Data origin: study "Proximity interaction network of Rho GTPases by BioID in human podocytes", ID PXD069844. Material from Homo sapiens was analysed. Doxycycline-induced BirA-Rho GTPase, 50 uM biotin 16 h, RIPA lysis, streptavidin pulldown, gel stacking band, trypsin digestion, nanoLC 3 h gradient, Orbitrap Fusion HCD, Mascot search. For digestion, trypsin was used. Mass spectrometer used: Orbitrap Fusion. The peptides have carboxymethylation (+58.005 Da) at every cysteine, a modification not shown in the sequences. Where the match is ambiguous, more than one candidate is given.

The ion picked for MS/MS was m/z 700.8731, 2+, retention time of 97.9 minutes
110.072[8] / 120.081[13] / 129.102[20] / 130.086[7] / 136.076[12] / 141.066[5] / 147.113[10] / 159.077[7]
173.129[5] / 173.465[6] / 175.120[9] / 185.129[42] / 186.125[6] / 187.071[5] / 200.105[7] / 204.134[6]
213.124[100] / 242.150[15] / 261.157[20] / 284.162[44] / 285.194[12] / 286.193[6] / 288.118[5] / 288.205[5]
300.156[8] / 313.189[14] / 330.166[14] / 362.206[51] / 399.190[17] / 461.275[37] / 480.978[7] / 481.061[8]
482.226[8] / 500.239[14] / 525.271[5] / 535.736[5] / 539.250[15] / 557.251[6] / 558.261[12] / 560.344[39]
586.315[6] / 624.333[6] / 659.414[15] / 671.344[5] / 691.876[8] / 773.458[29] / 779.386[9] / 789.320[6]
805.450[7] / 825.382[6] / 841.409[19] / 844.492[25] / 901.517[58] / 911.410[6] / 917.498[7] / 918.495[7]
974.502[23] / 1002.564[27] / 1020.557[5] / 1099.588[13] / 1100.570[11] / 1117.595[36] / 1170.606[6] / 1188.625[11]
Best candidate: [+27.9949]-AIADTGANVVVTGGK
Confidence: 90%
Formula: C59H101N17O22 | Mass error: +0.7 ppm | Explained intensity: 75% | Backbone bonds with an ion: 13 of 14 | Source protein: T-complex protein 1 subunit theta (CCT8, P50990) | Protein positions: 282-296 | Organism: Homo sapiens
Ion assignments: 213.124 is b2; 901.517 is y10; 362.206 is y4; 284.162 is b3; 185.129 is a2; 560.344 is y6; 461.275 is y5; 1117.595 is y12; 773.458 is y8; 1002.564 is y11; 844.492 is y9; 129.102 is y1-H2O; 261.157 is y3; 841.409 is b9; 399.190 is b4; 539.250 is b6-H2O; 659.414 is y7; 500.239 is b5; 313.189 is NVV internal; 1099.588 is y12-H2O; 1188.625 is y13; 1100.570 is y12-NH3; 147.113 is y1; 482.226 is b5-H2O; 300.156 is IAD internal; 691.876 is prec-H2O^2+; 130.086 is y1-NH3; 159.077 is TG internal; 204.134 is y2; 1170.606 is y13-H2O; 186.125 is y2-H2O; 288.118 is ADT internal; 187.071 is AD internal; 141.066 is TG-H2O internal